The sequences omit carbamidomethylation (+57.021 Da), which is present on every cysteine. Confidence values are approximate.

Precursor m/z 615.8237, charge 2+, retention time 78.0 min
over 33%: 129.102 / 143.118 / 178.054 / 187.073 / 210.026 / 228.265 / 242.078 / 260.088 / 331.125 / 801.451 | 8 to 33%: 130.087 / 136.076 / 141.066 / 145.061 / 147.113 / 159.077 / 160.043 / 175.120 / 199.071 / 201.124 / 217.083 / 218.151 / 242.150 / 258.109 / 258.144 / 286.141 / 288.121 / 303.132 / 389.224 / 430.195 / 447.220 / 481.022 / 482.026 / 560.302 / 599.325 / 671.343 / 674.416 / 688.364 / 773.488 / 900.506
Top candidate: [Carbamyl]-TDAVLQLNDAK (0.90)
Explained intensity: 57%
Source protein: Apolipophorins (DBV15_00558, A0A4S2KSG0)
Position in protein: 1916-1926
Measured neutral mass: 1229.633 Da
Order taken from the database: N8-D9
Matched peaks:
147.113  y1
218.151  y2
447.220  y4
560.302  y5
688.364  y6
801.451  y7
900.506  y8
145.061  b1
260.088  b2
331.125  b3
430.195  b4
671.343  b6
129.102  y1-H2O
130.087  y1-NH3
201.124  y2-NH3
242.078  b2-H2O
303.132  a3
159.077  int DA-CO
187.073  int DA
242.150  int LQ
286.141  int DAV

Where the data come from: The sample was taken from Temnothorax nylanderi. The protein sample was treated with trypsin for digestion. How were the spectra acquired? On Q Exactive HF, using HCD.